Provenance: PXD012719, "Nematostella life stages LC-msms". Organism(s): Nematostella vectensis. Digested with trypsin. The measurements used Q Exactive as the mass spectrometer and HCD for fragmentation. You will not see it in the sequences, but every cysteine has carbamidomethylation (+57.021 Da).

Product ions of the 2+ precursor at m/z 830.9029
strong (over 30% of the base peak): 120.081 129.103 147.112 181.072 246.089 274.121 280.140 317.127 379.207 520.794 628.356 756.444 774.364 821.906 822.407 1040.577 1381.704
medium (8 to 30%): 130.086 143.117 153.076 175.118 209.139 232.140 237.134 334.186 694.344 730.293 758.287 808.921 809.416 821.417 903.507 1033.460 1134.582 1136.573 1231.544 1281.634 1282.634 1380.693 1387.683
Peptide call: ICMTDHFKPLWGR
ID confidence: 0.90
Molecular formula: C75H113N21O18S2; Monoisotopic mass: 1659.8014 Da; Bonds covered: 8 of 12; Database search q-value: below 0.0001; Protein: Ubiquitin-fold modifier-conjugating enzyme 1 (v1g214407, A7SM54); Organism: Nematostella vectensis; Order not fixed by the main ion series: M3-D5, P9-W11
What each peak is: 120.081 -> immonium F, 175.118 -> y1, 232.140 -> y2, 274.121 -> b2, 520.794 -> y8(2+), 628.356 -> y5, 694.344 -> y11(2+), 730.293 -> a6, 756.444 -> y6, 758.287 -> b6, 774.364 -> y12(2+), 821.906 -> parent-H2O(2+), 822.407 -> parent-NH3(2+), 903.507 -> y7, 1033.460 -> b8, 1040.577 -> y8, 1387.683 -> y11